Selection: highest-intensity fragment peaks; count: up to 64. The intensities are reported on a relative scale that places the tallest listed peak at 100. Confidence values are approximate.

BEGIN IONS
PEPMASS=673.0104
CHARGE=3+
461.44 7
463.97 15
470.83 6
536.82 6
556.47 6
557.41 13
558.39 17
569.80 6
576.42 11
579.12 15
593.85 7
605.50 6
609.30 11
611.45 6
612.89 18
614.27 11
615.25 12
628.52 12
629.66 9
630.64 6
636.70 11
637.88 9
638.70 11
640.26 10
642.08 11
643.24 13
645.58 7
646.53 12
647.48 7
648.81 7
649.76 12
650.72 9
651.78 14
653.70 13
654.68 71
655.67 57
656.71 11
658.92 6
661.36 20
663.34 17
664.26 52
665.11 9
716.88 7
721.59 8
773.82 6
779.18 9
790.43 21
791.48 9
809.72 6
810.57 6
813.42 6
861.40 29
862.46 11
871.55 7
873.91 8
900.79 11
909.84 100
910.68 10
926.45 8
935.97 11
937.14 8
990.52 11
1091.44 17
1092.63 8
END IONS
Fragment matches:
576.42  y5
790.43  y7 +DV
861.40  y8 +A
990.52  y9 +E
1091.44  y10 +T
773.82  y14^2
809.72  y15^2 +A
873.91  y16^2 +E
909.84  y17^2 +A
813.42  b8
926.45  b9 +I
463.97  b9^2
579.12  b11^2 +TE
614.27  b12^2 +A
721.59  b14^2 +DV
779.18  b15^2 +D
871.55  b17^2 +NA
935.97  b18^2 +E
791.48  y7 iso1
862.46  y8 iso1
1092.63  y10 iso1
Interpretation: AKAEADKVITEADVDNAEK [99%]
Precursor error: +4.1 ppm
Share of listed intensity explained: 36%
Order not shown by the fragments: A1-K2, D6-V8, D13-V14, N16-A17

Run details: Organisms in this study: Bathymodiolus thermophilus and Bathymodiolus azoricus. Recorded for this sample: material: gill tissue. The protein sample was treated with trypsin for digestion. Fragment tolerance: 0.5 m/z.